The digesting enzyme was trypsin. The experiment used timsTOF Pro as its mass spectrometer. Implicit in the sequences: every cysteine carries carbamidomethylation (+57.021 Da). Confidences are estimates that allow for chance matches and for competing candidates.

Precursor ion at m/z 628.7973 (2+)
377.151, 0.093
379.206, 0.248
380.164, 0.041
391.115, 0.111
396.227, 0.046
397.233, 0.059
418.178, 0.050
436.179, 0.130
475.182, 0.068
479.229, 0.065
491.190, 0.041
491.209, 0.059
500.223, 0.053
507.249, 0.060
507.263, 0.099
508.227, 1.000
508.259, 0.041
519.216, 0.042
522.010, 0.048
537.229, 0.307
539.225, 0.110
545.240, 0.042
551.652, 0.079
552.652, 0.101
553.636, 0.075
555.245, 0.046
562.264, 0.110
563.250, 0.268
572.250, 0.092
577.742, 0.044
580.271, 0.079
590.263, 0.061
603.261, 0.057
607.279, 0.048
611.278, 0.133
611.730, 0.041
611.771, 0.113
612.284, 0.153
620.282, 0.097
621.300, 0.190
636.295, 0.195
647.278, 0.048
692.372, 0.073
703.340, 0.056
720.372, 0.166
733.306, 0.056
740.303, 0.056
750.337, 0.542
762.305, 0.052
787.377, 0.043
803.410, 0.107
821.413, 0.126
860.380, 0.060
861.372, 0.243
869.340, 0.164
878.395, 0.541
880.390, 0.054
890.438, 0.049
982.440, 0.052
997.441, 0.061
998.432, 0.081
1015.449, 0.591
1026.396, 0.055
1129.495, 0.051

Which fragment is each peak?
436.18 y3+
537.23 y4+
636.30 y5+
750.34 y6+
878.40 y7+
1015.45 y8+
508.23 y8++
572.25 y9++
379.21 b3+
507.26 b4+
621.30 b5+
720.37 b6+
821.41 b7+
418.18 y3-H2O+
519.22 y4-H2O+
733.31 y6-NH3+
860.38 y7-H2O+
861.37 y7-NH3+
997.44 y8-H2O+
998.43 y8-NH3+
563.25 y9-H2O++
703.34 b6-NH3+
803.41 b7-H2O+
692.37 a6+
620.28 precursor-NH3++
380.16 int. HQN
479.23 int. HQNV

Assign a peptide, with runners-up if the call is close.
- LQHQNVTCEK - 0.99

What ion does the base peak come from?
The identity of the m/z 508.227 peak is y8++: the last 8 residues (HQNVTCEK), charge 2+.

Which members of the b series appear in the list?
b3, b4, b5, b6 and b7.

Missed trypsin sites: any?
Count: 0.

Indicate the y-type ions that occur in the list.
y3, y4, y5, y6, y7, y8 and y9.